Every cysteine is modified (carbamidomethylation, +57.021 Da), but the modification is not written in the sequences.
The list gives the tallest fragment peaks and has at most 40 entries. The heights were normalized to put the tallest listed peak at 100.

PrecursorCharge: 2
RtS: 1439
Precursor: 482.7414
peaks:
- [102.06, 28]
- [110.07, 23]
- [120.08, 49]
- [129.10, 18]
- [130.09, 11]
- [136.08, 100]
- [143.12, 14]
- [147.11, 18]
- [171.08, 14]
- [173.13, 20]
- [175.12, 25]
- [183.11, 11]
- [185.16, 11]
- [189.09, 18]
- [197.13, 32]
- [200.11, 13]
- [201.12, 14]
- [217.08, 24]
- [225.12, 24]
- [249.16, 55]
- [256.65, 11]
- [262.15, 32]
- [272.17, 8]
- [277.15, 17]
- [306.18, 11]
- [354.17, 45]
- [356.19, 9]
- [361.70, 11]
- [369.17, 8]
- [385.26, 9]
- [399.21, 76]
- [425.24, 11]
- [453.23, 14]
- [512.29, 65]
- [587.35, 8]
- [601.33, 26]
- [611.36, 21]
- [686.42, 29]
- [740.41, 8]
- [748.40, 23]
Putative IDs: {"TDFSELPR": "99%"}
PTMs: none
Formula: C42H65N11O15
Mass error: +2.2 ppm
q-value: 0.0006
Order not fixed by the main ion series: T1-D2, S4-E5
Peak annotations:
175.12,y1
272.17,y2
385.26,y3
601.33,y5
748.40,y6
217.08,b2
189.09,a2
102.06,imm. E
120.08,imm. F

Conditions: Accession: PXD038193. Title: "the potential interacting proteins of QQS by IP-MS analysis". Species: Arabidopsis thaliana. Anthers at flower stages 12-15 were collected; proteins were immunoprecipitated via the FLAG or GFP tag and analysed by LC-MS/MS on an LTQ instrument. Digest: trypsin. The fragmentation method was HCD, and the measurements were made on LTQ.